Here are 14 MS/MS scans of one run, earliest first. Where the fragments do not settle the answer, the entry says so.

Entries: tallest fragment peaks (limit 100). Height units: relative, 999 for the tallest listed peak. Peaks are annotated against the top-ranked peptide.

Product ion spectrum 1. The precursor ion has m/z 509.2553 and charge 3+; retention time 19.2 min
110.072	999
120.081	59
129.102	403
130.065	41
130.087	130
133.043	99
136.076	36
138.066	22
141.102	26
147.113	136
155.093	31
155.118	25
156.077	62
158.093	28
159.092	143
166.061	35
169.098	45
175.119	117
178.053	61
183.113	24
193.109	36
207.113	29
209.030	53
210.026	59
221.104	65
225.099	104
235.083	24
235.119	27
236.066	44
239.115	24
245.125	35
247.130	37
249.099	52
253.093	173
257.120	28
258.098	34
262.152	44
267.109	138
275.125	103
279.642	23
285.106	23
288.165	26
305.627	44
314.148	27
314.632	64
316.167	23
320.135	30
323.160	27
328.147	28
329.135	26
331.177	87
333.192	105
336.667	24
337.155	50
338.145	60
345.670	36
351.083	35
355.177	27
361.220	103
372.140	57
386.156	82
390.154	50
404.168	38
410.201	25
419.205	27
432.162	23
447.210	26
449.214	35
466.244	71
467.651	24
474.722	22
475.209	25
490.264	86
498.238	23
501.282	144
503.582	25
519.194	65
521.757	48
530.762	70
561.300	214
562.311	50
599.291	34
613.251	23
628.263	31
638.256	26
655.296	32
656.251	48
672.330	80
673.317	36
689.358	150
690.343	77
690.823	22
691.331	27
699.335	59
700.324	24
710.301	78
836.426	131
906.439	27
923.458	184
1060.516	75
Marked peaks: nothing assigned
Candidate: no reliable match

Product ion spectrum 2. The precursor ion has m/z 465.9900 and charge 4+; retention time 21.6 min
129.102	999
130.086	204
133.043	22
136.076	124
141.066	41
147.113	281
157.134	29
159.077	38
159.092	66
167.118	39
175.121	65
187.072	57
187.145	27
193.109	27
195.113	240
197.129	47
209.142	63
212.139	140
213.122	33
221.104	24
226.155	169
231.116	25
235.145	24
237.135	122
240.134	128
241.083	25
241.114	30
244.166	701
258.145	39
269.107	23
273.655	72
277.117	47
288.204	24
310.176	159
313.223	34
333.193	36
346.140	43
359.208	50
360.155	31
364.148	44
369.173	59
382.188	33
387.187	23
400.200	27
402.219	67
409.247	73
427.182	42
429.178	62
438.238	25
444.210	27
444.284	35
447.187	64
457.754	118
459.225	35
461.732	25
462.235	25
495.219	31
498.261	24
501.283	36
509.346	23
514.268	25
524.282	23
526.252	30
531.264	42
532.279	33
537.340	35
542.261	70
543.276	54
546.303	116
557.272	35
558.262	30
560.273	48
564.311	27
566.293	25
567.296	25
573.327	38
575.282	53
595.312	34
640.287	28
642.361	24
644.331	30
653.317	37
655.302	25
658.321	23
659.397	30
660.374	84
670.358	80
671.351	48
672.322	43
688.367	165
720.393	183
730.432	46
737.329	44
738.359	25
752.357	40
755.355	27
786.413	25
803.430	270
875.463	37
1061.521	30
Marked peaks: nothing assigned
Candidate: none found

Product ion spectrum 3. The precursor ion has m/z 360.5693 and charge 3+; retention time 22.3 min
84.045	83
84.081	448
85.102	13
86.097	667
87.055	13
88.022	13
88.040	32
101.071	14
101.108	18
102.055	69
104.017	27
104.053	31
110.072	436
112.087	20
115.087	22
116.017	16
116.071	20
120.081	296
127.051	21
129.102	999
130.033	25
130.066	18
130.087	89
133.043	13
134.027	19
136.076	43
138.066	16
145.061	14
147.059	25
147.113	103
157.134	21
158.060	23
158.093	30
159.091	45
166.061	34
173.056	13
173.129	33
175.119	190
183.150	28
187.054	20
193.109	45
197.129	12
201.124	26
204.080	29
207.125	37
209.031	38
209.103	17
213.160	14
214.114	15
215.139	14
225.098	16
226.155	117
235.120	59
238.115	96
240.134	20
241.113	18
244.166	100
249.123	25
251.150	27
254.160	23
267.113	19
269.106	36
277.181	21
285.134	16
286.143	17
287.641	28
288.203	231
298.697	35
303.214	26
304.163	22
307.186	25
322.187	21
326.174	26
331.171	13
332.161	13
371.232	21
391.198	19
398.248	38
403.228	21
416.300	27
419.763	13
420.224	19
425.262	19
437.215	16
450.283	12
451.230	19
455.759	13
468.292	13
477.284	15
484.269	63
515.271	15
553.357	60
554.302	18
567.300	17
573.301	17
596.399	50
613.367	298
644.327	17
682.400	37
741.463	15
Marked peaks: 175.119 y1; 288.203 y2; 403.228 y3; 613.367 y5; 307.186 y5^2+; 741.463 y6; 371.232 y6^2+; 419.763 y7^2+; 158.093 y1-17; 326.174 internal PLD; 84.081 immonium K-17; 86.097 immonium L/I; 88.040 immonium D; 101.108 immonium K; 112.087 immonium R-17
Candidate: LKPKPLDLR
Probability: 0.70
Not ruled out: -

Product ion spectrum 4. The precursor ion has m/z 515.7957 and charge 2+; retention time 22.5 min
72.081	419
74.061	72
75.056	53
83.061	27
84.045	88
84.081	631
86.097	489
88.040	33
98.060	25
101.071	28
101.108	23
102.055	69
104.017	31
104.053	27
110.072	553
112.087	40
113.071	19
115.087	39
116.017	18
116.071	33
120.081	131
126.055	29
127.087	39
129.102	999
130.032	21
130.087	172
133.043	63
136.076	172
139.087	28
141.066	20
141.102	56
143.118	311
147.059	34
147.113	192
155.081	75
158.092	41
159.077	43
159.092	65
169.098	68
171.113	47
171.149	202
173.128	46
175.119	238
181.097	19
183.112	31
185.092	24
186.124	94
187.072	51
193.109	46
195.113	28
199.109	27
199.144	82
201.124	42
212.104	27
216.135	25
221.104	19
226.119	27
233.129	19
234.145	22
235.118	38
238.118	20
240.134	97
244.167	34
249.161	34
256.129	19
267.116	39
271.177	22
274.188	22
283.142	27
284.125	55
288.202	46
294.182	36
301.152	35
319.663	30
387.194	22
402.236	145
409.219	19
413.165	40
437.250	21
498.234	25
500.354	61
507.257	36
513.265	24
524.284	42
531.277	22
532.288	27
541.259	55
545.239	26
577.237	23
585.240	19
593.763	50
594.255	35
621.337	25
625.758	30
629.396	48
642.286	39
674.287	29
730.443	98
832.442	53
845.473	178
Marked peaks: 175.119 y1; 288.202 y2; 500.354 y4; 629.396 y5; 730.443 y6; 845.473 y7; 186.124 b2; 301.152 b3; 158.092 y1-17; 271.177 y2-17; 169.098 b2-17; 283.142 b3-18; 284.125 b3-17; 72.081 immonium V; 74.061 immonium T; 84.045 immonium E-18; 84.081 immonium K-17; 86.097 immonium L/I; 88.040 immonium D; 101.108 immonium K; 102.055 immonium E; 112.087 immonium R-17
Candidate: GKDTELVIR
Probability: 0.85
Not ruled out: -
Bond coverage: 6 of 8
Stretches of unproven order: G1-K2, L6-V7

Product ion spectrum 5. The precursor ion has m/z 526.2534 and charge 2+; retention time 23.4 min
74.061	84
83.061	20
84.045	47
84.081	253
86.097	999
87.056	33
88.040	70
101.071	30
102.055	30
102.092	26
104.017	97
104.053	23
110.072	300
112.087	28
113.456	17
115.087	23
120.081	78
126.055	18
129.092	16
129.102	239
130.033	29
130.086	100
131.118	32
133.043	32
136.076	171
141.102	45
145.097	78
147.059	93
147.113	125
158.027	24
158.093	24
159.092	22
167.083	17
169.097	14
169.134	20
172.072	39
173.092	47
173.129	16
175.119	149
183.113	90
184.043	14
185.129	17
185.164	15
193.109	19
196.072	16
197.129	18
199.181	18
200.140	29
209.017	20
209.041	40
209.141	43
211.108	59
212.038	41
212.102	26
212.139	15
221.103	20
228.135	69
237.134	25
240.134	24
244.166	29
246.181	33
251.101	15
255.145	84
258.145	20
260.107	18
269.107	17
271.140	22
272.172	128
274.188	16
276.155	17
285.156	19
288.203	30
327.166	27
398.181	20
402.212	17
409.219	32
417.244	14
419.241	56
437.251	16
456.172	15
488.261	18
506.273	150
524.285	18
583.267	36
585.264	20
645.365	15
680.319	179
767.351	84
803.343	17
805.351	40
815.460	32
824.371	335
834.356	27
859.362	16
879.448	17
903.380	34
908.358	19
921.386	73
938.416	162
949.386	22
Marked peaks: 175.119 y1; 288.203 y2; 419.241 y3; 824.371 y6; 938.416 y7; 228.135 b2; 158.093 y1-17; 402.212 y3-17; 921.386 y7-17; 211.108 b2-17; 859.362 b7-18; 200.140 a2; 84.045 immonium E-18; 86.097 immonium L/I; 87.056 immonium N; 102.055 immonium E; 104.053 immonium M; 112.087 immonium R-17
Candidate: INEM(+15.99)EMLR
Probability: 0.40
Not ruled out: -

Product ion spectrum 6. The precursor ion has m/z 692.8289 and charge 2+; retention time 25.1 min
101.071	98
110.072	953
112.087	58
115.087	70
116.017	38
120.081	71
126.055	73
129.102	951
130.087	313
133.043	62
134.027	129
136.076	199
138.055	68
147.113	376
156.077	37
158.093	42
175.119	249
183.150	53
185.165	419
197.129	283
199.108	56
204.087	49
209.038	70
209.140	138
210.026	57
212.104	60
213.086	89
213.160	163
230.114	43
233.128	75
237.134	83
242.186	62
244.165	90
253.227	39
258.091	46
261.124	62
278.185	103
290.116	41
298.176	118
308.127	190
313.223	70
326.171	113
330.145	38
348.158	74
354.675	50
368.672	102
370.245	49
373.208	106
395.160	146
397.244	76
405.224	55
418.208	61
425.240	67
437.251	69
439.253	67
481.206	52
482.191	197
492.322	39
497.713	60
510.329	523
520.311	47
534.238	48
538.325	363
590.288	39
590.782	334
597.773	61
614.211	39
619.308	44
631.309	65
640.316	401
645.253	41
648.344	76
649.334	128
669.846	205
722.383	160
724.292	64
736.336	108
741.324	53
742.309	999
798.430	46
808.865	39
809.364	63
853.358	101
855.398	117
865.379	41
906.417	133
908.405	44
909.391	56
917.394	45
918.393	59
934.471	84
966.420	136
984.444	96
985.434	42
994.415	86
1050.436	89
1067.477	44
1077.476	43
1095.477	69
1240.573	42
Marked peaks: nothing assigned
Candidate: no confident match

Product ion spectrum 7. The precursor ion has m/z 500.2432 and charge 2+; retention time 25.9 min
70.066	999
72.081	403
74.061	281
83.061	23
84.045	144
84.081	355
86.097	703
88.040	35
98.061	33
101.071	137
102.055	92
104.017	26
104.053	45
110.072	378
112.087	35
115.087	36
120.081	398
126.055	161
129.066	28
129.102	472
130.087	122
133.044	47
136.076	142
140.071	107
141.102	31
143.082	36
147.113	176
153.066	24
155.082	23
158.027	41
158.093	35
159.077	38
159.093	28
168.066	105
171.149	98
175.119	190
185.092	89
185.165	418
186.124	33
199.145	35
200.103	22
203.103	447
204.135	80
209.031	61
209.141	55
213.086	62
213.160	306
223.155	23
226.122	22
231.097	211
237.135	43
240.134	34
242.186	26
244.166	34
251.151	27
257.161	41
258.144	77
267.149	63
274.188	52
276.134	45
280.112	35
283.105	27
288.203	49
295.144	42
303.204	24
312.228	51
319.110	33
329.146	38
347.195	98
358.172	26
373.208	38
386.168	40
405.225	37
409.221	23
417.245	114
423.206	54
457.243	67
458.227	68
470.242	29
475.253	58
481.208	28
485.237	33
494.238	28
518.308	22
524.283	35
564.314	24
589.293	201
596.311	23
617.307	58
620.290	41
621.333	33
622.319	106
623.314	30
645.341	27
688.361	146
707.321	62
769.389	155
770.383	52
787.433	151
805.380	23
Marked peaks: 147.113 y1; 347.195 y3; 475.253 y4; 622.319 y5; 769.389 y6; 231.097 b2; 129.102 y1-18; 130.087 y1-17; 258.144 y2-18; 457.243 y4-18; 458.227 y4-17; 213.086 b2-18; 74.061 a1; 203.103 a2; 329.146 internal QAE; 423.206 internal FFQ; 494.238 internal FFQA; 84.045 immonium E-18; 84.081 immonium K-17; 101.071 immonium Q; 102.055 immonium E; 120.081 immonium F
Candidate: TEFFQAEK
Probability: 0.85
Not ruled out: -
Bond coverage: 5 of 7
Stretches of unproven order: T1-E2, A6-E7

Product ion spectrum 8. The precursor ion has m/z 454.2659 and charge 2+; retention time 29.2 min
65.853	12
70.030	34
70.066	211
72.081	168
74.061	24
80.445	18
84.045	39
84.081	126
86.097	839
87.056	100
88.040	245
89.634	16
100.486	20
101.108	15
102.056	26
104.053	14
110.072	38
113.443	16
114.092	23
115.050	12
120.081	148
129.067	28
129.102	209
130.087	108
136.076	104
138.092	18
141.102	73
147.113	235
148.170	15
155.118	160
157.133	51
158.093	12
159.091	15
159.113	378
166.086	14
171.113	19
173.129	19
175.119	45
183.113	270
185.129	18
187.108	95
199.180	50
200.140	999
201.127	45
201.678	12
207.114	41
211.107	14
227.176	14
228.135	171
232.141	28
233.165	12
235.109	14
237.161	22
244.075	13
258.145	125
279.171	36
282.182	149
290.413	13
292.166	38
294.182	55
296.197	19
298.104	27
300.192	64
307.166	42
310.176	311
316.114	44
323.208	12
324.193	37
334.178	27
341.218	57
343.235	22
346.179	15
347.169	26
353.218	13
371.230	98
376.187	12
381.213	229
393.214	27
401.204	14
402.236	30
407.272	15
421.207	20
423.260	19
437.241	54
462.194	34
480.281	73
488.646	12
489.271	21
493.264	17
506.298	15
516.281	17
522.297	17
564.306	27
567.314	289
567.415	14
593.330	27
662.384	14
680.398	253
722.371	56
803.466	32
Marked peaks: nothing assigned
Candidate: no confident match

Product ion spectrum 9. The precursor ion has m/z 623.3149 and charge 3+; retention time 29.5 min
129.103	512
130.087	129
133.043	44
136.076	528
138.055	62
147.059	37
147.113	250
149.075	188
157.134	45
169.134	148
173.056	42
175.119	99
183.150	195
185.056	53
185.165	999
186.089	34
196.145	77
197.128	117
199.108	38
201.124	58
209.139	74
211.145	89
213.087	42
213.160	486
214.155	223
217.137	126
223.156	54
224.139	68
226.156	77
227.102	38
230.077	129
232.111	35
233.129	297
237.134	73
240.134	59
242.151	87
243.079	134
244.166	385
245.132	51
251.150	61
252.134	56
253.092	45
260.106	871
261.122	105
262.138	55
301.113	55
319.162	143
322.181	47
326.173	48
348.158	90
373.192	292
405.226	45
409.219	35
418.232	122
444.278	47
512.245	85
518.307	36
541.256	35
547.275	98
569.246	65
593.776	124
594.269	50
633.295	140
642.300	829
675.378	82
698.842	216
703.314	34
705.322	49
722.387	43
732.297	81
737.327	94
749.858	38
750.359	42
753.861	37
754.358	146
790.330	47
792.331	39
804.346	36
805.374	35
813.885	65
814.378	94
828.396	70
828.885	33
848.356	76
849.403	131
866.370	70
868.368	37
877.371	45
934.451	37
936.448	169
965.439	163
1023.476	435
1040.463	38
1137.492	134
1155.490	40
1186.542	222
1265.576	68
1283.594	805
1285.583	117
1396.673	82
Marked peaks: nothing assigned
Candidate: unknown

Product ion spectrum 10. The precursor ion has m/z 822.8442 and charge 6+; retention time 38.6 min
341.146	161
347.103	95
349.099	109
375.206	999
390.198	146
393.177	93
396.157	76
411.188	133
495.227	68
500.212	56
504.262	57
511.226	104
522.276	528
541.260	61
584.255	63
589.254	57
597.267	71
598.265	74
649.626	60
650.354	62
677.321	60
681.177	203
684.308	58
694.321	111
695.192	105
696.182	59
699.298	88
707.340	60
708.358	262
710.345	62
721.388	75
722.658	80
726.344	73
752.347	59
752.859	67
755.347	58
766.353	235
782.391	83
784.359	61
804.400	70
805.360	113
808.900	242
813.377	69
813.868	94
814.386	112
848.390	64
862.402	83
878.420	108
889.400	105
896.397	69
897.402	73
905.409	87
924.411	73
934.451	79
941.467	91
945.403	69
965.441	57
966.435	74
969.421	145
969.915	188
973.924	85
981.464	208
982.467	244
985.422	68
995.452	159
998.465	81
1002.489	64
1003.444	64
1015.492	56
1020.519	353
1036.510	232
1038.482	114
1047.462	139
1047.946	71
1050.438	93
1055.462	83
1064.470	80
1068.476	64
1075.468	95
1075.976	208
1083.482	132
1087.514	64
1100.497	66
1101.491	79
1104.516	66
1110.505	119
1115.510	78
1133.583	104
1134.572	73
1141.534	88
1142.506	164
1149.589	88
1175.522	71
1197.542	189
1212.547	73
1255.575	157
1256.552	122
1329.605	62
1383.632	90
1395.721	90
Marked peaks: nothing assigned
Candidate: unidentified

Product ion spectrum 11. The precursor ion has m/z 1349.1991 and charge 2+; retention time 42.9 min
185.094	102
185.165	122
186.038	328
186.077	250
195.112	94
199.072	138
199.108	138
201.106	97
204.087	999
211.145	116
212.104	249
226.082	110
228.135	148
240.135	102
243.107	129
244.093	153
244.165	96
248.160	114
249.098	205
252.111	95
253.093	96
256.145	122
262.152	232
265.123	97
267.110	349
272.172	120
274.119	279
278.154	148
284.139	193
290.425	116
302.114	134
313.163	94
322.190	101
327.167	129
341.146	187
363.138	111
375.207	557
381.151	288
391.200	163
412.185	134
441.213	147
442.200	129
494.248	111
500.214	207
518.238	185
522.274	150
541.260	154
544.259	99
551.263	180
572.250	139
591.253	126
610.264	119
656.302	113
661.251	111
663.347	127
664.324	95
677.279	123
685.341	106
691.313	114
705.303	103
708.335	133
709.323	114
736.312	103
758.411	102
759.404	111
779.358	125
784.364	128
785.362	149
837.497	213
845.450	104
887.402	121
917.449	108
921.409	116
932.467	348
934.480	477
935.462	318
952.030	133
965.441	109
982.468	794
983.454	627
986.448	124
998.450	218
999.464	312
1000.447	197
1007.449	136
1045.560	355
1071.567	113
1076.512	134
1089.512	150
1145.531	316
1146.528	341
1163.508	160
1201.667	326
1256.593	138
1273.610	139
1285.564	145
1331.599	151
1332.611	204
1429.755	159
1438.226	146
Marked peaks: nothing assigned
Candidate: not identified

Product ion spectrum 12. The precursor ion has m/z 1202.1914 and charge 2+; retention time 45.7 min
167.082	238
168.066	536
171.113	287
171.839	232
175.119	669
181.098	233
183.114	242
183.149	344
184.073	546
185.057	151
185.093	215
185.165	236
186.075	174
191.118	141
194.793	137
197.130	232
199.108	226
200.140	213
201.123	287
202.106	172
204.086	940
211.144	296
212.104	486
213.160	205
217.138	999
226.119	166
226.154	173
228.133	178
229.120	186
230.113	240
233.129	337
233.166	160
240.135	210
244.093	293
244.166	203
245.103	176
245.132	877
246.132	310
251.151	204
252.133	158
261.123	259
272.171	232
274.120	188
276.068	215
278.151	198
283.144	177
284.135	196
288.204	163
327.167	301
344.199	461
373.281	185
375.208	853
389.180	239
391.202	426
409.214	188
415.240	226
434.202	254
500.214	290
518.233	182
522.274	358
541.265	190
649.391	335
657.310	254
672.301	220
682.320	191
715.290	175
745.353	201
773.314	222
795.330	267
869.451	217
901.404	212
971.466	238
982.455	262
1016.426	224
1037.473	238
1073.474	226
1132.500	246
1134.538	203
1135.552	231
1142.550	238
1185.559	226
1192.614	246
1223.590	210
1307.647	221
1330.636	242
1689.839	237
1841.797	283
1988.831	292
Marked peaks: nothing assigned
Candidate: not identified

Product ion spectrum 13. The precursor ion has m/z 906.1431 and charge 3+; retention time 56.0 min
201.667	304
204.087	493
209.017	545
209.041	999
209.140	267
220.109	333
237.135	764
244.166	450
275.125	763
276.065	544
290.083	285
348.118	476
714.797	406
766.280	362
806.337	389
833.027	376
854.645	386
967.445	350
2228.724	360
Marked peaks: nothing assigned
Candidate: unassigned

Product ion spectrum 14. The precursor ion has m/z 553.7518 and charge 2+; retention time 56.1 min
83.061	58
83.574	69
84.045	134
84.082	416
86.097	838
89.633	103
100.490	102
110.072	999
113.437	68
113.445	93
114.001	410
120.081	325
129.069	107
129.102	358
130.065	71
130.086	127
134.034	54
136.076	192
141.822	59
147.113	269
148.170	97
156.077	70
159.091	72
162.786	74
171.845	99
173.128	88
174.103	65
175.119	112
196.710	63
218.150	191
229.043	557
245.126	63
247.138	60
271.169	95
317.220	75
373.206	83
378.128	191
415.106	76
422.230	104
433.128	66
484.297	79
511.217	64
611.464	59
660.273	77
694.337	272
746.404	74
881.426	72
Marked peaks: nothing assigned
Candidate: no peptide assigned

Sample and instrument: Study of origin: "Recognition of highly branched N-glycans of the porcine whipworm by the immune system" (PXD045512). The sample under study is from Trichuris suis. Enzyme used for proteolysis: trypsin. The data come from Q Exactive.